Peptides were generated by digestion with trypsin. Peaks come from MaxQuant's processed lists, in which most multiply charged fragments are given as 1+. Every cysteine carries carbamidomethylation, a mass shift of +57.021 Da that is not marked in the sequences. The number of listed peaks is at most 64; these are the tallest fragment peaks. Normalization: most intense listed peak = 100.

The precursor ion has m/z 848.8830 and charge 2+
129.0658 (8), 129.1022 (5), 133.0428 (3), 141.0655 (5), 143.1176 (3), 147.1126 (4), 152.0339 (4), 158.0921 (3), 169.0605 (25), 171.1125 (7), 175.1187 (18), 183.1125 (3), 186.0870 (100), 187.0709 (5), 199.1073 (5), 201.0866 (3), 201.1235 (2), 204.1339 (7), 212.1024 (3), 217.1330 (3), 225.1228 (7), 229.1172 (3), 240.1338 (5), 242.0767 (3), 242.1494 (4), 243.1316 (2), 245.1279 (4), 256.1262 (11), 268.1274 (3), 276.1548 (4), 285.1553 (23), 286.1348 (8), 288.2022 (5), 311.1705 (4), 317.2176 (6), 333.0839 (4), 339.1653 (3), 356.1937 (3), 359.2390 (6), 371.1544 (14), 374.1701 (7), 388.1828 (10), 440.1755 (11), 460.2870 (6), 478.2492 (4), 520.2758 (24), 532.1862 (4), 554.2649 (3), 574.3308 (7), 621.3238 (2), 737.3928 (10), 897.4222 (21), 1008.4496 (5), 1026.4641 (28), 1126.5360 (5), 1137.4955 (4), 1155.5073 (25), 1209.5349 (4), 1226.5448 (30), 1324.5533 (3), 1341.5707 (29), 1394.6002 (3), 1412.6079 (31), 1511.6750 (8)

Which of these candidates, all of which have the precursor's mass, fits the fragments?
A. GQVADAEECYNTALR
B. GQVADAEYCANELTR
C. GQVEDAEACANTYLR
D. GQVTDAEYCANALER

A
Matched ions (b and y): 16 for A, 10 for B, 8 for C and 5 for D.

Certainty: near certain
Annotation: b2 186.0870 | y12 1412.6079 | y10 1226.5448 | y11 1341.5707 | y8 1026.4641 | b2-NH3 169.0605 | y9 1155.5073 | b3 285.1553 | y7 897.4222 | y1 175.1187 | y6 737.3928 | y13 1511.6750 | y5 574.3308 | internal-VA 171.1125 | y3 359.2390 | y4 460.2870 | y2 288.2022 | y8-H2O 1008.4496 | internal-AD 187.0709 | y9-H2O 1137.4955 | a2 158.0921 | b3-NH3 268.1274 | internal-AE 201.0866 | internal-VA-CO 143.1176 | imm C(cam) 133.0428 | b4-NH3 339.1653 | y11-NH3 1324.5533 | b4 356.1937 | y12-H2O 1394.6002